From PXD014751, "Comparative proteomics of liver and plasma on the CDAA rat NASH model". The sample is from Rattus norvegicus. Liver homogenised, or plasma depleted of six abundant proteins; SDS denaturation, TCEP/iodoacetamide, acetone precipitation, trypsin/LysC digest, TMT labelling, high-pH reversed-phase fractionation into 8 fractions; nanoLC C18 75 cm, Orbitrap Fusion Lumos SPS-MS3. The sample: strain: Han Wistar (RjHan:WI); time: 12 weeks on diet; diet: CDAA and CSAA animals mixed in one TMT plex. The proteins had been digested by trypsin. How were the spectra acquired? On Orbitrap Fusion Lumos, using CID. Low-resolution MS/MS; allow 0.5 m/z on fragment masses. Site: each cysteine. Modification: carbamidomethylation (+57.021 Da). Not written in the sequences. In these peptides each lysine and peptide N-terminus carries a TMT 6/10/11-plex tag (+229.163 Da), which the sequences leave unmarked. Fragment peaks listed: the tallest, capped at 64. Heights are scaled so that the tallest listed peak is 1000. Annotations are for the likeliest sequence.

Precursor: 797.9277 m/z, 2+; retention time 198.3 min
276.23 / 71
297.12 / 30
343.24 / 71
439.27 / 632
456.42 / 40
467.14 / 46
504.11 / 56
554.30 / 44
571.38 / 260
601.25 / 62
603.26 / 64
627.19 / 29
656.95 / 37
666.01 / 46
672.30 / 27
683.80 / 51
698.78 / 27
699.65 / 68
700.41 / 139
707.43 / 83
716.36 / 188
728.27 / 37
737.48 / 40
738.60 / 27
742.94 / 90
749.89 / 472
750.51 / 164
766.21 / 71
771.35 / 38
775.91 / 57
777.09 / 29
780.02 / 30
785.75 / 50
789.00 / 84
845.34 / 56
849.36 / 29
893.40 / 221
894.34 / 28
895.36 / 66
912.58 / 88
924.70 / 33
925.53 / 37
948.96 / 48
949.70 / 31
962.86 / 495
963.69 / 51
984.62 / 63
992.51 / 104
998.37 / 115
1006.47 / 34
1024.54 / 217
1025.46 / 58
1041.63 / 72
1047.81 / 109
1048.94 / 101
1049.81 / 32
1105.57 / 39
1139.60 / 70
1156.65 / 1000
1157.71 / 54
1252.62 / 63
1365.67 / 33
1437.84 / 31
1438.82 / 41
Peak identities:
m/z 439.27: y3 +TRY
m/z 554.30: y4 +D
m/z 1024.54: y8
m/z 1252.62: y10 +ID
m/z 343.24: b1 +L
m/z 456.42: b2 +I
m/z 571.38: b3 +D
m/z 700.41: b4 +E
m/z 912.58: b6 +VI
m/z 1041.63: b7 +E
m/z 1156.65: b8 +D
m/z 707.43: b10^2 +TR
m/z 1006.47: y8-H2O
m/z 789.00: precursor-H2O^2
m/z 1025.46: y8 isotope
m/z 1157.71: b8 isotope
Best match: LIDEVIEDTRY
Est. probability: 0.99
Chemical formula: C68[13C]4H116N15[15N]O24 | Order not fixed by the main ion series: V5-I6, T9-R10